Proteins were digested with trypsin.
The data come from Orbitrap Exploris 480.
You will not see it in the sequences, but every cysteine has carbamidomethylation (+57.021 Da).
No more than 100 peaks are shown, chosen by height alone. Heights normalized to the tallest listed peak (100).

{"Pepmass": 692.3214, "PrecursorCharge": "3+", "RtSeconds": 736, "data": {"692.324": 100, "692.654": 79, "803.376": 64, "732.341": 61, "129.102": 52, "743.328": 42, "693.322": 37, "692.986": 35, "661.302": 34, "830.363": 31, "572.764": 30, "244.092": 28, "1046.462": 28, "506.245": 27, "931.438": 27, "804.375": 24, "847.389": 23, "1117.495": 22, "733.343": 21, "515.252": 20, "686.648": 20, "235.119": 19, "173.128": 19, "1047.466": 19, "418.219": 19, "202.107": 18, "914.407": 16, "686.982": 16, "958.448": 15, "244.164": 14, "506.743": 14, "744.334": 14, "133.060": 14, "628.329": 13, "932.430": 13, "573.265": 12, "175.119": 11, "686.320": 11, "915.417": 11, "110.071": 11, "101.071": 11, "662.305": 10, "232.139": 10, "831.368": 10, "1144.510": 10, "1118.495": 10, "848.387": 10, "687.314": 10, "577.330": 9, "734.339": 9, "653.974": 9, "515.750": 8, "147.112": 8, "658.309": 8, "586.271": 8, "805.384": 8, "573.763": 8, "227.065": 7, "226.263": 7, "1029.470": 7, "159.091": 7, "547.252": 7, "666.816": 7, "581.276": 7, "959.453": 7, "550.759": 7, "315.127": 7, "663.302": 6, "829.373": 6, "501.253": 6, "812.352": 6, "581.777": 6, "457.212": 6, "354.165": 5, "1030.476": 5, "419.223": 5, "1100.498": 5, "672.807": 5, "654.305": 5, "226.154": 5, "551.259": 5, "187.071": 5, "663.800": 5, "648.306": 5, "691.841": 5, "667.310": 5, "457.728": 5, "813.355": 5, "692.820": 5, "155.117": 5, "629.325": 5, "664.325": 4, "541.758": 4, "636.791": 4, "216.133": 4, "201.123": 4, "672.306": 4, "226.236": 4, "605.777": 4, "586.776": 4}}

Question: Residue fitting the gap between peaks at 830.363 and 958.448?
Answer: Between the peaks lies a gap of 128.085, matching lysine (K), for which the residue mass is 128.095.

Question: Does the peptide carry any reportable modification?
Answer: No.

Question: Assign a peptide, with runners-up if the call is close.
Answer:
* DQVREDSKADQAANEWGR | 99%

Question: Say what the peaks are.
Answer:
- 101.07: Imm-Q
- 159.09: Imm-W
- 175.12: y1
- 187.07: AD internal
- 216.13: SK internal
- 227.07: b2-NH3
- 232.14: y2
- 244.09: b2
- 315.13: ADQ internal
- 418.22: y3
- 419.22: y3+i
- 457.21: y8-H2O^2
- 506.25: b9-H2O^2
- 506.74: b9-H2O^2+i
- 515.25: b9^2
- 515.75: b9^2+i
- 547.25: y4
- 572.76: b10^2
- 573.27: b10^2+i
- 573.76: b10^2+2i
- 636.79: b11^2
- 653.97: y17^3
- 654.31: y17^3+i
- 658.31: y12-NH3^2
- 661.30: y5
- 662.31: y5+i
- 663.30: y5+2i
- 666.82: y12^2
- 672.31: b12^2
- 672.81: b12^2+i
- 686.32: parent-H2O^3
- 686.65: parent-NH3^3
- 686.98: parent-NH3^3+i
- 687.31: parent-NH3^3+2i
- 692.32: parent^3
- 692.65: parent^3+i
- 692.99: parent^3+2i
- 693.32: parent^3+3i
- 732.34: y6
- 733.34: y6+i
- 743.33: b6
- 744.33: b6+i
- 803.38: y7
- 804.38: y7+i
- 805.38: y7+2i
- 812.35: b7-H2O
- 813.36: b7-H2O+i
- 829.37: b15^2
- 830.36: b7
- 831.37: b7+i
- 914.41: y8-NH3
- 915.42: y8-NH3+i
- 931.44: y8
- 958.45: b8
- 959.45: b8+i
- 1046.46: y9
- 1047.47: y9+i
- 1117.50: y10
- 1118.50: y10+i
- 1144.51: b10